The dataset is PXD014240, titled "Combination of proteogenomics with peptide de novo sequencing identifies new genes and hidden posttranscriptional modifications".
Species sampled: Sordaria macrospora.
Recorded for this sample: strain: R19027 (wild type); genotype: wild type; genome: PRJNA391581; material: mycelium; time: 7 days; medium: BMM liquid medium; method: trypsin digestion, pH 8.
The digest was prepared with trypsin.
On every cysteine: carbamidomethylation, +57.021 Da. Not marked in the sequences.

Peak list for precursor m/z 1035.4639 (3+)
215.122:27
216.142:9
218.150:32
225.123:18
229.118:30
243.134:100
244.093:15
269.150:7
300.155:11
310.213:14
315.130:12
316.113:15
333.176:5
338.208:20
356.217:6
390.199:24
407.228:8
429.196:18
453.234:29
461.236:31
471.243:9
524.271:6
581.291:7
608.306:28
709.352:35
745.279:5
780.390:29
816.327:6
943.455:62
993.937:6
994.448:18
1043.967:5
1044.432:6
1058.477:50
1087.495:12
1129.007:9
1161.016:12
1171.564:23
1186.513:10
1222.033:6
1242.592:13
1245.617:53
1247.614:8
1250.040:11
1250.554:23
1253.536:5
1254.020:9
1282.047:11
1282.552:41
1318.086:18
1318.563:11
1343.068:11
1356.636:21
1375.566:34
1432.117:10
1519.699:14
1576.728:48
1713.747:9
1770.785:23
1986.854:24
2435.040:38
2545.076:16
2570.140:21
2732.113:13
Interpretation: ELIDAGADM[Oxidation]SVTDGHGYNALDYATFAGDAK
How sure: 0.99
Error: -0.6 ppm
Share of listed intensity explained: 66%
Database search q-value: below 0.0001
Taxon: Sordaria macrospora
What each peak is: 218.150 y2 | 333.176 y3 | 390.199 y4 | 461.236 y5 | 608.306 y6 | 709.352 y7 | 780.390 y8 | 943.455 y9 | 1058.477 y10 | 1171.564 y11 | 1242.592 y12 | 1356.636 y13 | 1519.699 y14 | 1576.728 y15 | 1770.785 y17 | 1986.854 y19 | 993.937 y19^2+ | 2435.040 y23 | 1253.536 y24^2+ | 1282.047 y25^2+ | 243.134 b2 | 356.217 b3 | 471.243 b4 | 2545.076 y25-18 | 2570.140 y26-64 | 2732.113 y27-17 | 225.123 b2-18 | 338.208 b3-18 | 453.234 b4-18 | 524.271 b5-18 | 581.291 b6-18 | 229.118 internal ID | 244.093 internal DAG | 300.155 internal IDA | 315.130 internal DAGA